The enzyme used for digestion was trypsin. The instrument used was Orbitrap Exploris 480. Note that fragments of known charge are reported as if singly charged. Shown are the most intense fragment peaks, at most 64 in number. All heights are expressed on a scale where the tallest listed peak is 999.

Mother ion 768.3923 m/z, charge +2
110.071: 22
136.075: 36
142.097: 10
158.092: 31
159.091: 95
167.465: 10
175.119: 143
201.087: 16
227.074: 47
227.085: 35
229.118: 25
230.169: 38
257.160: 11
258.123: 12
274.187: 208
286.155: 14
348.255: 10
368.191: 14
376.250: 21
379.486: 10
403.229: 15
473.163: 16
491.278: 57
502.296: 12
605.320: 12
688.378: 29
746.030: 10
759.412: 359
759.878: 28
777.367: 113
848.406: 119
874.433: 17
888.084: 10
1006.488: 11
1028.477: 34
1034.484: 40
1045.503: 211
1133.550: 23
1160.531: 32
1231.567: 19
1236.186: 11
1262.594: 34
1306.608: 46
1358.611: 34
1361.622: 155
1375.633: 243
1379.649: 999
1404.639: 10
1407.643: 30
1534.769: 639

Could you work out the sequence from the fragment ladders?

Converting the precursor at m/z 768.3923 (2+) to neutral mass gives 1534.770 Da.

Here is the y series, read from the C-terminus and starting from water plus a proton (19.018):
y1 175.119: +156.101 = R
y2 274.187: +99.068 = V
y3 403.229: +129.042 = E
y4 502.296: +99.067 = V
y5 688.378: +186.082 = W
y6 759.412: +71.034 = A
y7 874.433: +115.021 = D
y9 1045.503: +171.070 = a gap (could be G + N, in either order)
y10 1160.531: +115.028 = D
Last y ion to MH+: 375.25 = A with the terminal +304.21

b ions: N-terminus first, starting mass one proton (1.007):
b1 376.250: +375.243 = A with the terminal +304.21
b2 491.278: +115.028 = D
b3 605.320: +114.042 = N
b5 777.367: +172.047 = a gap (could be D + G, in either order)
b6 848.406: +71.039 = A
b7 1034.484: +186.078 = W
b8 1133.550: +99.066 = V
b9 1262.594: +129.044 = E
Step from the last b ion to MH+ less water: 255.17 = a gap (could be R + V, in either order)

From b 605.320, y 874.433 and the neutral mass: 57.03 = G

Calculated mass 1534.770 Da; matched peptide (+304.21)-ADNGDAWVEVR.

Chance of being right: 0.99
Explained peaks:
ion	m/z
y1	175.119
y2	274.187
y3	403.229
y4	502.296
y5	688.378
y6	759.412
y7	874.433
y9	1045.503
y10	1160.531
b1	376.250
b2	491.278
b3	605.320
b5	777.367
b6	848.406
b7	1034.484
b8	1133.550
b9	1262.594
y1-NH3	158.092
y2-NH3	257.160
y9-NH3	1028.477
a1	348.255
a7	1006.488
precursor-NH3++	759.878
Imm-W	159.091